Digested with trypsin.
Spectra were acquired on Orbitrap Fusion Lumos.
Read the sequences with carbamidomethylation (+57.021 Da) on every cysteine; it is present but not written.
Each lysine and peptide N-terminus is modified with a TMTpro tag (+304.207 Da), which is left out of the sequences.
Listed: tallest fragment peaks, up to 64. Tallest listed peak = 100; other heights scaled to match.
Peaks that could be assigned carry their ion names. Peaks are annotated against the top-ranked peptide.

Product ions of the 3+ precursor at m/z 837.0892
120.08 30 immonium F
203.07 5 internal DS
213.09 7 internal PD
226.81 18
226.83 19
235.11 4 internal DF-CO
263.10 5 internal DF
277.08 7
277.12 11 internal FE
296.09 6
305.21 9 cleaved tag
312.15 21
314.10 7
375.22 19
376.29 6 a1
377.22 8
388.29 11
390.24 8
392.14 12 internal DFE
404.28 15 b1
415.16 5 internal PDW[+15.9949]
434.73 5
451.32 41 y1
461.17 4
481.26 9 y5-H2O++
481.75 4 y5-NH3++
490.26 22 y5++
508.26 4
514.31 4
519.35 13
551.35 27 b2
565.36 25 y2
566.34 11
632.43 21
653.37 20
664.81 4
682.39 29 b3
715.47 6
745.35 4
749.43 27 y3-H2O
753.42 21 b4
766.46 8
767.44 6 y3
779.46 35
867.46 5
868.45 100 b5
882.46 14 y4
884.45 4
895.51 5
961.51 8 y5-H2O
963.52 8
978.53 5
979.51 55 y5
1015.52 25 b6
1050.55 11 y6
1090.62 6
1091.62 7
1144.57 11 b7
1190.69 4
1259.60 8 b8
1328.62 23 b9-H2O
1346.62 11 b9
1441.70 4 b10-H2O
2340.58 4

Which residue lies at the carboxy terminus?
Lysine, written K.

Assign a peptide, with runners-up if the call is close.
1) VFMADFEDSLAPDW[+15.9949]NK	fairly high